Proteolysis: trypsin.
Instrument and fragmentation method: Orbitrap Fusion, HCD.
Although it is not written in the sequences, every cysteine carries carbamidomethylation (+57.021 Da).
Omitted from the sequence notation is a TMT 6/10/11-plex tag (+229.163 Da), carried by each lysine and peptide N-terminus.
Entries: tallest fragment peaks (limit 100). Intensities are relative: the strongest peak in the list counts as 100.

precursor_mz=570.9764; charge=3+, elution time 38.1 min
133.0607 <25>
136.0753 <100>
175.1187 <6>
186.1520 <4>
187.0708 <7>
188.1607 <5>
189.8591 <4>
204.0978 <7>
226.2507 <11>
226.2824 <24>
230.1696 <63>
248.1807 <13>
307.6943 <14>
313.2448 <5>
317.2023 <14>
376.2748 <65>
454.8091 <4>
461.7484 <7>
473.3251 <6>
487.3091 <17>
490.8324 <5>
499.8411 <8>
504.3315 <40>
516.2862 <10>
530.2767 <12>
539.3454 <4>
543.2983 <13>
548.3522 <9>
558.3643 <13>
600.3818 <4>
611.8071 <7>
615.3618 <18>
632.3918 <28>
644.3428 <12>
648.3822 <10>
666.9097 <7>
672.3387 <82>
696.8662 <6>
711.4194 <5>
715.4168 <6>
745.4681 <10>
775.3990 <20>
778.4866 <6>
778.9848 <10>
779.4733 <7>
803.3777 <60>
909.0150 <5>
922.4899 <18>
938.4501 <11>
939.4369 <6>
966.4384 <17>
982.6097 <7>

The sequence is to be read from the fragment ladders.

Precursor m/z = 570.9764, charge = 3+, neutral mass = 1709.907 Da.

Here is the y series, read from the C-terminus and starting from water plus a proton (19.018):
y1 376.2748: +357.2570 = K(+229.16)
y2 504.3315: +128.0567 = Q
y3 632.3918: +128.0603 = Q
y4 745.4681: +113.0763 = L/I
MH+ minus the last y ion: 965.45 = a gap that this step does not resolve

b ions in order from the N-terminus, measured from a proton (1.007):
b1 317.2023: +316.1950 = S with the terminal +229.16
b3 543.2983: +226.0960 = a gap that may be E + P (this step gives no order)
b4 672.3387: +129.0404 = E
b5 803.3777: +131.0390 = M
b6 966.4384: +163.0607 = Y

So far the sequence reads S(226.0960 Da)EMYLQQK, with masses in place of the unread parts. I and L are not distinguished.

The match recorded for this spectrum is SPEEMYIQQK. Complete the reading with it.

Gap 226.0960 -> PE (226.095)
Total: 1709.906 Da calculated, 1709.907 Da from the precursor.

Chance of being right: 99%
Peak labels:
m/z 136.08: immonium Y
m/z 230.17: whole tag
m/z 317.20: b1+
m/z 376.27: y1+
m/z 487.31: y2-NH3+
m/z 504.33: y2+
m/z 543.30: b3+
m/z 615.36: y3-NH3+
m/z 632.39: y3+
m/z 644.34: a4+
m/z 672.34: b4+
m/z 745.47: y4+
m/z 803.38: b5+
m/z 938.45: a6+
m/z 966.44: b6+